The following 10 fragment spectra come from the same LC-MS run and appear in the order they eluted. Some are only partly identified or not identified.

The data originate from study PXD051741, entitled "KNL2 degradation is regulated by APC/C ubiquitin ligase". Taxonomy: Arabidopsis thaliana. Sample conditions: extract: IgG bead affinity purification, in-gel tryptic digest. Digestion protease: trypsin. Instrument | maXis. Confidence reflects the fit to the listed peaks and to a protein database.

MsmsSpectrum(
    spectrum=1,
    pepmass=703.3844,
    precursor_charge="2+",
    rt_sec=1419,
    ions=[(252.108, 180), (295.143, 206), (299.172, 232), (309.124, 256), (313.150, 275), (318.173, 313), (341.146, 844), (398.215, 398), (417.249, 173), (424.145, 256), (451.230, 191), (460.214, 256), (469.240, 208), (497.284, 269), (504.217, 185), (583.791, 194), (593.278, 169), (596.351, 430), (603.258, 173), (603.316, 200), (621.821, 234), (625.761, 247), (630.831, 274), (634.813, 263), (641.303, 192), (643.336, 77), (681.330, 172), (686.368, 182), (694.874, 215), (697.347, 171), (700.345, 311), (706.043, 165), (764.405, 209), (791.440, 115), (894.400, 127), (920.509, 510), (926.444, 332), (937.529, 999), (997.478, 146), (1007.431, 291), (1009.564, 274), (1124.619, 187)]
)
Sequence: GPGEKPMIVVNHK, probability 0.99
Elemental formula: C62H104N18O17S
Intensity explained: 43%
Peaks accounted for:
| m/z | ion |
|---|---|
| 398.215 | y3 +NHK |
| 497.284 | y4 +V |
| 596.351 | y5 +V |
| 937.529 | y8 +PMI |
| 341.146 | b4 |
| 469.240 | b5 +K |
| 920.509 | y8-NH3 |
| 451.230 | b5-H2O |
| 621.821 | b12-NH3^2 |
| 313.150 | a4 |
| 694.874 | prec-NH3^2 |
| 252.108 | internal NH |

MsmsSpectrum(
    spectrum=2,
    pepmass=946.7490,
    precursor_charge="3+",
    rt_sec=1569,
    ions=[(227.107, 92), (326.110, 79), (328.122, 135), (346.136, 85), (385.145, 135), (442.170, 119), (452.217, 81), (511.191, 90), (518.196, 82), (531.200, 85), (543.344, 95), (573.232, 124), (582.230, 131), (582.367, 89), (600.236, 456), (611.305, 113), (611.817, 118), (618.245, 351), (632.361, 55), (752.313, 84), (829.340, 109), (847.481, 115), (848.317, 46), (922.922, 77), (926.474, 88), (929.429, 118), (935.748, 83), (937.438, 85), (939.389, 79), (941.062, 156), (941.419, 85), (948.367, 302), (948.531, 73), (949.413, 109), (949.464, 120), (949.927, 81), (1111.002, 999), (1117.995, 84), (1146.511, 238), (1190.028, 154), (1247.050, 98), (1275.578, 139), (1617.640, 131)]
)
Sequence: SGGSGGGSAPGGGSEGGSDQAPEAEYEEVKK, probability 0.90
Elemental formula: C114H176N34O51
Intensity explained: 56%
Peaks accounted for:
| m/z | ion |
|---|---|
| 632.361 | y5 |
| 611.305 | y10^2 |
| 1111.002 | y22^2 |
| 1146.511 | y23^2 +A |
| 1190.028 | y24^2 +S |
| 1247.050 | y26^2 +GG |
| 1275.578 | y27^2 +G |
| 346.136 | b5 |
| 618.245 | b9 |
| 829.340 | b12 +PGG |
| 1617.640 | b21 |
| 328.122 | b5-H2O |
| 385.145 | b6-H2O |
| 442.170 | b7-H2O |
| 600.236 | b9-H2O |
| 941.062 | prec-NH3^3 |

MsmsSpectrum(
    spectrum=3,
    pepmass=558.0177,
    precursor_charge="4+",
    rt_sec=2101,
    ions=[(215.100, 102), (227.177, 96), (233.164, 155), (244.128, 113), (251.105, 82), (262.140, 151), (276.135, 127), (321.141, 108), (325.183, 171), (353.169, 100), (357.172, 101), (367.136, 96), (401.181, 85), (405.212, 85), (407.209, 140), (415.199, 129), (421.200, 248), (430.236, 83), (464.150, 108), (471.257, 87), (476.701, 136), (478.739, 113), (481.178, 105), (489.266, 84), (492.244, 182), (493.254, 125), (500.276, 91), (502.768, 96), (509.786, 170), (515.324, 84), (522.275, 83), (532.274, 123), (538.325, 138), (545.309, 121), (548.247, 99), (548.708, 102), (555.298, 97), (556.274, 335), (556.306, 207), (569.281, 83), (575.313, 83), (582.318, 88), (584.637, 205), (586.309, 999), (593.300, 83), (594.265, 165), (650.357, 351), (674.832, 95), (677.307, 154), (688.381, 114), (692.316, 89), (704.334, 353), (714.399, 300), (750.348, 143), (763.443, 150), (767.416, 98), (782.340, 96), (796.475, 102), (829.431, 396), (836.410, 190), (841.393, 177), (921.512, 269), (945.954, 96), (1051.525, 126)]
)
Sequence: GVDNHNLMYADGLDKPQWR, probability 0.90
Elemental formula: C97H145N29O30S
Intensity explained: 27%
Peaks accounted for:
| m/z | ion |
|---|---|
| 489.266 | y3 +QWR |
| 586.309 | y4 +P |
| 714.399 | y5 +K |
| 829.431 | y6 +D |
| 500.276 | y8^2 +GL |
| 593.300 | y10^2 +AD |
| 674.832 | y11^2 +Y |
| 750.348 | b7 |
| 569.281 | y4-NH3 |
| 692.316 | b13-NH3^2 |
| 244.128 | a3 |
| 367.136 | internal DNH |
| 481.178 | internal DNHN |

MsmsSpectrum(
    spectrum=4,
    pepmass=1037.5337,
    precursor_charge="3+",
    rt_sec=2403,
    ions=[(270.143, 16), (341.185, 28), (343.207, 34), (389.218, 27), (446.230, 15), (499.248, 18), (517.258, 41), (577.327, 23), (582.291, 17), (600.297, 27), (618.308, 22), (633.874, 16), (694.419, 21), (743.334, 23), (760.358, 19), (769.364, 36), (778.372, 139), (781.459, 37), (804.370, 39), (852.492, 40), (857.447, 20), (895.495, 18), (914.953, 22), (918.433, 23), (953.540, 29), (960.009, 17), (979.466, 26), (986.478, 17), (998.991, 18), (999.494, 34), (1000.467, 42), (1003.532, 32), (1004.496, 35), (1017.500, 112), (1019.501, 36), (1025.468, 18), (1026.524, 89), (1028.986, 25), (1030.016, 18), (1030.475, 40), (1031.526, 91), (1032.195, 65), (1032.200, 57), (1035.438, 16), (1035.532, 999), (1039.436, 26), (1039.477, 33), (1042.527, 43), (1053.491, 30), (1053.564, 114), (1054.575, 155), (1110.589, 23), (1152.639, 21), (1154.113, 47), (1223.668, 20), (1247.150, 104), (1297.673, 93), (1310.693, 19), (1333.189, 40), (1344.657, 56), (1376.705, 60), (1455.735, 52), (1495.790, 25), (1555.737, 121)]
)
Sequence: VTSASATGESLTSEQQN(-17.03)GLLVTTASPHSLLK, probability 0.35; alternatively VTSASATGESLTSEQ(-17.03)QNGLLVTTASPHSLLK, probability 0.20; alternatively VTSASATGESLTSEQQ(-17.03)NGLLVTTASPHSLLK, probability 0.20
Peaks accounted for for the leading candidate:
| m/z | ion |
|---|---|
| 694.419 | y6 |
| 781.459 | y7 +S |
| 852.492 | y8 +A |
| 953.540 | y9 +T |
| 1054.575 | y10 +T |
| 577.327 | y11^2 +V |
| 633.874 | y12^2 +L |
| 895.495 | y17^2 |
| 960.009 | y18^2 +E |
| 1003.532 | y19^2 +S |
| 1110.589 | y21^2 +LT |
| 1154.113 | y22^2 +S |
| 1247.150 | y24^2 +GE |
| 1297.673 | y25^2 +T |
| 1333.189 | y26^2 +A |
| 1376.705 | y27^2 +S |
| 1455.735 | y29^2 +SA |
| 446.230 | b5 |
| 517.258 | b6 +A |
| 618.308 | b7 +T |
| 804.370 | b9 +GE |
| 1004.496 | b11 +SL |
| 270.143 | b3-H2O |
| 341.185 | b4-H2O |
| 499.248 | b6-H2O |
| 600.297 | b7-H2O |
| 986.478 | b11-H2O |
| 1031.526 | prec-H2O^3 |

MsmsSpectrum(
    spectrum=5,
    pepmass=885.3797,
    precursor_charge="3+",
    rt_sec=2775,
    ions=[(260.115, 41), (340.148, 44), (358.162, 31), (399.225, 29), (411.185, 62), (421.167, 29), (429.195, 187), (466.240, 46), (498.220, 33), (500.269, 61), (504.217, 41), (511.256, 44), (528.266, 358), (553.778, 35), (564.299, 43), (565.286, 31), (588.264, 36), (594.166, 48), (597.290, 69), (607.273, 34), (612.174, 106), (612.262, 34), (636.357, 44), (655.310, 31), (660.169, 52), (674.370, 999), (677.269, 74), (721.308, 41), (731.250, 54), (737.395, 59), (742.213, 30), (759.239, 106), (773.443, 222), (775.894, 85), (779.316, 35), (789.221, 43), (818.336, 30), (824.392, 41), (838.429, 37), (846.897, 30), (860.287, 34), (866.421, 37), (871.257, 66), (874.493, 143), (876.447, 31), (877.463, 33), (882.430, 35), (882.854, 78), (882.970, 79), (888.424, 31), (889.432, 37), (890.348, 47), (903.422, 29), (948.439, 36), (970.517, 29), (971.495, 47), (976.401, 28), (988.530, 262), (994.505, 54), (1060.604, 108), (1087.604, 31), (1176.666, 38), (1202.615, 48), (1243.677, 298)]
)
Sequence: VC(+57.02)NSC(+47.98)FEGDSFGTDVNTVPSTIEK, probability 0.35
Peaks accounted for:
| m/z | ion |
|---|---|
| 674.370 | y6 |
| 773.443 | y7 +V |
| 874.493 | y8 +T |
| 988.530 | y9 +N |
| 1087.604 | y10 +V |
| 1202.615 | y11 +D |
| 948.439 | y18^2 |
| 612.174 | b5 |
| 759.239 | b6 +F |
| 970.517 | y9-H2O |
| 971.495 | y9-NH3 |
| 846.897 | y16-NH3^2 |
| 594.166 | b5-H2O |
| 742.213 | b6-NH3 |
| 871.257 | b7-NH3 |
| 731.250 | a6 |
| 399.225 | internal PSTI |
| 528.266 | internal PSTIE |

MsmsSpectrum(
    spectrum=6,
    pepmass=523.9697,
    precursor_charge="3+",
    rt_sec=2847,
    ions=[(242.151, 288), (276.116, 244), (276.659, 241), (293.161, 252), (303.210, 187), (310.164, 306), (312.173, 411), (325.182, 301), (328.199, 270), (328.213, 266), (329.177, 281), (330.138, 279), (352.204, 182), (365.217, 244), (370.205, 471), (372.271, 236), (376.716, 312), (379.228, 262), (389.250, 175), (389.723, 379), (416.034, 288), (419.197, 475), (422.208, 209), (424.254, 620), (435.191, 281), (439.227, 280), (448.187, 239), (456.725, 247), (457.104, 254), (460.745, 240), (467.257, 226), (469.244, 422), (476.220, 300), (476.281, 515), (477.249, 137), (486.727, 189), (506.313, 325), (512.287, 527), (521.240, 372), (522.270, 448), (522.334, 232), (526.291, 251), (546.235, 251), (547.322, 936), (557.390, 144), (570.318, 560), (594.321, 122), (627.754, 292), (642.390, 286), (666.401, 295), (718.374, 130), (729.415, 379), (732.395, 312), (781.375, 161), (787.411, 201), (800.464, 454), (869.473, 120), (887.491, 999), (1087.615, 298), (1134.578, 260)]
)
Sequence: IQLQSISAS(-18.01)LASLTR, probability 0.70
Peaks accounted for:
| m/z | ion |
|---|---|
| 389.250 | y3 +LTR |
| 476.281 | y4 +S |
| 547.322 | y5 +A |
| 729.415 | y7 +S(-18.01)L |
| 365.217 | y7^2 |
| 800.464 | y8 +A |
| 887.491 | y9 +S |
| 1087.615 | y11 +SI |
| 242.151 | b2 +IQ |
| 570.318 | b5 +LQS |
| 642.390 | y6-H2O |
| 869.473 | y9-H2O |

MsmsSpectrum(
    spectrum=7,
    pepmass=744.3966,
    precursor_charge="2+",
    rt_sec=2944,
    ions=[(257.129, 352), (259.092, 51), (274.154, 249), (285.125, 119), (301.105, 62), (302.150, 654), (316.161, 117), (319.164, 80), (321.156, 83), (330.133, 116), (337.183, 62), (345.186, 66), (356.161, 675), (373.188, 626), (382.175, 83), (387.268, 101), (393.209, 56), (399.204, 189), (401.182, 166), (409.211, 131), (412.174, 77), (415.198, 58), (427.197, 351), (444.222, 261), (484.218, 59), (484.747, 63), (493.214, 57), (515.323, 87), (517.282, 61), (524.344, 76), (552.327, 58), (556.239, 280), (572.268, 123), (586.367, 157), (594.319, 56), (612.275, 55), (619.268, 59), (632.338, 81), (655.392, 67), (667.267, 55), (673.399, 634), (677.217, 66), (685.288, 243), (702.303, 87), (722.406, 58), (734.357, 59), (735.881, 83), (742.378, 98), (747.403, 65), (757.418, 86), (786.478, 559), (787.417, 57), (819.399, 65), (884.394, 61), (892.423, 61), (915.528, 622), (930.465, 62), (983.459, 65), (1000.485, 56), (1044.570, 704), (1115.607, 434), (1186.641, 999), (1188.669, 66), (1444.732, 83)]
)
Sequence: (+26.02)-QFAAEEISAQVLR, probability 0.75
Peaks accounted for:
| m/z | ion |
|---|---|
| 387.268 | y3 +VLR |
| 515.323 | y4 +Q |
| 586.367 | y5 +A |
| 673.399 | y6 +S |
| 786.478 | y7 +I |
| 915.528 | y8 +E |
| 1044.570 | y9 +E |
| 1115.607 | y10 +A |
| 1186.641 | y11 +A |
| 302.150 | b2 +(+26.02)-QF |
| 373.188 | b3 +A |
| 444.222 | b4 +A |
| 702.303 | b6 +EE |
| 655.392 | y6-H2O |
| 285.125 | b2-NH3 |
| 356.161 | b3-NH3 |
| 427.197 | b4-NH3 |
| 556.239 | b5-NH3 |
| 685.288 | b6-NH3 |
| 274.154 | a2 |
| 345.186 | a3 |
| 735.881 | prec-NH3^2 |
| 259.092 | internal EE |

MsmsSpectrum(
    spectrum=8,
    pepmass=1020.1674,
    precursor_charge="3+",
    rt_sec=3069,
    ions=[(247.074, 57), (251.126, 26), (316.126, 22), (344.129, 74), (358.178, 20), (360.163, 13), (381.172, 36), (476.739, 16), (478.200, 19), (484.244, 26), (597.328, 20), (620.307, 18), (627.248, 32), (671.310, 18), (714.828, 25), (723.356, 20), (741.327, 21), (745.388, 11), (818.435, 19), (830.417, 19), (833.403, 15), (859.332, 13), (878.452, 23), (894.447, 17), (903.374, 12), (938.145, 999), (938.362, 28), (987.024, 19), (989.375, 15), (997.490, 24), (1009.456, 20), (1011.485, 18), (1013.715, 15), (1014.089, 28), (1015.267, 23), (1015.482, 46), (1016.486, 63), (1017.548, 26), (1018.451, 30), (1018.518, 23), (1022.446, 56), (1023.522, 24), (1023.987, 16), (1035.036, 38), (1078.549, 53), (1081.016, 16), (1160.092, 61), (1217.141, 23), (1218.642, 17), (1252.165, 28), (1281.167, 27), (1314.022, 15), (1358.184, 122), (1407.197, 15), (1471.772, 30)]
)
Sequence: DMPPGELYSQSAIYIAAAHSLKPSYSVY, probability 0.90
Elemental formula: C140H208N32O43S
Intensity explained: 59%
Peaks accounted for:
| m/z | ion |
|---|---|
| 1035.036 | y19^2 |
| 1078.549 | y20^2 +S |
| 1160.092 | y21^2 +Y |
| 1281.167 | y23^2 +EL |
| 1358.184 | y25^2 +PG |
| 938.145 | y26^3 +P |
| 247.074 | b2 +DM |
| 344.129 | b3 +P |
| 627.248 | b6 +PGE |
| 903.374 | b8 +LY |
| 745.388 | y14-NH3^2 |

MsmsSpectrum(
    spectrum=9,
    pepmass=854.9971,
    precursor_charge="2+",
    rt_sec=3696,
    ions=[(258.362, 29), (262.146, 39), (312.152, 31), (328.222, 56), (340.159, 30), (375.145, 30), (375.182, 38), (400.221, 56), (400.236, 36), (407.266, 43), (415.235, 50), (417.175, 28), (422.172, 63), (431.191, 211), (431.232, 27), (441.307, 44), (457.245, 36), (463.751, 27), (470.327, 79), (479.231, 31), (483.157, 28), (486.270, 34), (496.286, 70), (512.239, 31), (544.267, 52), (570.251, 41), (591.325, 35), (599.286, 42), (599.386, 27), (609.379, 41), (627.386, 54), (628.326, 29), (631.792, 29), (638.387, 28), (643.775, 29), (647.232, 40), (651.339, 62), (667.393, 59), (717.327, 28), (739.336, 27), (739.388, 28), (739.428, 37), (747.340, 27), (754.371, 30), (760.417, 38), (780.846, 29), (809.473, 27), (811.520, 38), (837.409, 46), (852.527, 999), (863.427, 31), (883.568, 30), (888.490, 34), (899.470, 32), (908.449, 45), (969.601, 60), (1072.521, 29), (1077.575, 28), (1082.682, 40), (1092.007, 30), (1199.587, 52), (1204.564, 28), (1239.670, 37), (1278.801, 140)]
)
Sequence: PAFDPVLSALLDPIIK, probability 0.60
Peaks accounted for:
| m/z | ion |
|---|---|
| 470.327 | y4 |
| 811.520 | y7 +LLD |
| 969.601 | y9 +SA |
| 1082.682 | y10 +L |
| 1278.801 | y12 +PV |
| 431.191 | b4 |
| 1239.670 | b12 |

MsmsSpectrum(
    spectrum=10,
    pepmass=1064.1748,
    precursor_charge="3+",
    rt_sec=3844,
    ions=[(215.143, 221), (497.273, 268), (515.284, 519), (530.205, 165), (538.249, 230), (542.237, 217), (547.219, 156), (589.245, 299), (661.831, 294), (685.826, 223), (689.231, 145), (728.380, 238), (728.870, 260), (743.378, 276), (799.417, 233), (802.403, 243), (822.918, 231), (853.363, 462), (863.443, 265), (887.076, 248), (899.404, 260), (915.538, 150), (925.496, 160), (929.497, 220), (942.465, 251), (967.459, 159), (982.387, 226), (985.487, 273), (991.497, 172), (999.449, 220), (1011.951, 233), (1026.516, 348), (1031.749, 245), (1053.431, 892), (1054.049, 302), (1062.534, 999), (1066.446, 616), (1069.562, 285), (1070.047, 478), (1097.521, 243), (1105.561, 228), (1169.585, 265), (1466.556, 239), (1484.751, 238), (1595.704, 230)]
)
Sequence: (+42.01)-KIEDSIEQAIQWLEGNQLAEADEFEDK, probability 0.30
Peaks accounted for:
| m/z | ion |
|---|---|
| 538.249 | y4 |
| 853.363 | y7 +ADE |
| 982.387 | y8 +E |
| 1053.431 | y9 +A |
| 728.380 | b6 |
| 985.487 | b8 +EQ |
| 1169.585 | b10 +AI |
| 863.443 | b14^2 |
| 1069.562 | b18^2 |
| 967.459 | b8-H2O |